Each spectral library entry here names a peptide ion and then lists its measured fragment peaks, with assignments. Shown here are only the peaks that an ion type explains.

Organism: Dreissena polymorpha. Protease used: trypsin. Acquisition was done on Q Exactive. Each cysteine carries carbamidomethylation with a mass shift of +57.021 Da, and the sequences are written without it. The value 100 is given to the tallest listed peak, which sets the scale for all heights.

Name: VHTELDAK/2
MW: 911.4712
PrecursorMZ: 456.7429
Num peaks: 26
72.08 21 V immonium
74.06 8 T immonium
84.05 7 E-H2O immonium
84.08 56 K-NH3 immonium
86.10 26 L/I immonium
101.11 4 K immonium
110.07 63 H immonium
129.10 100 y1-H2O+
130.09 27 y1-NH3+
147.11 50 y1+
200.14 18 y2-H2O+
203.10 4 internal-TE-CO
209.14 20 a2+
218.15 97 y2+
231.10 18 internal-TE
237.13 95 b2+
239.11 11 internal-HT
333.18 15 y3+
338.18 7 b3+
398.20 30 y7-H2O++
407.21 24 y7++
446.26 8 y4+
447.74 4 p-H2O++
459.21 9 internal-TELD
575.30 8 y5+
676.35 41 y6+
Confidence: 99%